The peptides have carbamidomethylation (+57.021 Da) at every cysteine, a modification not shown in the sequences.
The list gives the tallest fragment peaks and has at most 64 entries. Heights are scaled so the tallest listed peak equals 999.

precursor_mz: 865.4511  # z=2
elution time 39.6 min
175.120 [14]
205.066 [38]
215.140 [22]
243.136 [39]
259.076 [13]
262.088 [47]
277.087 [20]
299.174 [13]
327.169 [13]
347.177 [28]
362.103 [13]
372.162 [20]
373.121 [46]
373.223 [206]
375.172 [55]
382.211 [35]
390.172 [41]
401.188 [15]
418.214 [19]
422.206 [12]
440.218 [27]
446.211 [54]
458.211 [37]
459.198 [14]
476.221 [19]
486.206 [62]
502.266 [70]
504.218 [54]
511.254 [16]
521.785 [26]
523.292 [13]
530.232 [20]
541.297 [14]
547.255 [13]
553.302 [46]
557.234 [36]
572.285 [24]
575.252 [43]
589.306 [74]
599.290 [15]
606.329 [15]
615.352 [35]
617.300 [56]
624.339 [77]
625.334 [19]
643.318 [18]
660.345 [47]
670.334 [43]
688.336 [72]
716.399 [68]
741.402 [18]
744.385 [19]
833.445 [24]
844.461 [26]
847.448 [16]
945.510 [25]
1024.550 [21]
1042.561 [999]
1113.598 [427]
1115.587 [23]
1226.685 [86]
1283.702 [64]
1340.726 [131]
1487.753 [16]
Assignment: LEM[Oxidation]GGLAPTQTLEPTR (confidence 99%)
Modifications: oxidation on M3
Elemental formula: C73H124N20O26S
Monoisotopic mass: 1728.8716 Da
Explained intensity: 85%
Protein's organism: Homo sapiens
Precursor neutral mass: 1728.888 Da
Residues the ladder does not order: L1-E2, P14-T15
Identified fragments: y1 (175.12), int. M[Oxidation]G (205.07), a2 (215.14), b2 (243.14), int. EM[Oxidation]-H2O (259.08), int. M[Oxidation]GG (262.09), int. EM[Oxidation] (277.09), int. GGLA (299.17), int. PTQ (327.17), b3-H2O (372.16), y3 (373.22), int. M[Oxidation]GGL (375.17), b3 (390.17), b5-CH4SO (440.22), a5 (476.22), b5-H2O (486.21), y4 (502.27), b5 (504.22), y9++ (521.79), b6-CH4SO (553.30), a6 (589.31), b6-H2O (599.29), y5 (615.35), b6 (617.30), b7-CH4SO (624.34), a7 (660.35), b7-H2O (670.33), b7 (688.34), y6 (716.40), y14++ (744.39), precursor-CH4SO++ (833.45), y7 (844.46), y8 (945.51), y9-H2O (1024.55), y9 (1042.56), y10 (1113.60), y11 (1226.69), y12 (1283.70), y13 (1340.73), y14 (1487.75)

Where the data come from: Sample from Homo sapiens. Fragmentation mode: HCD.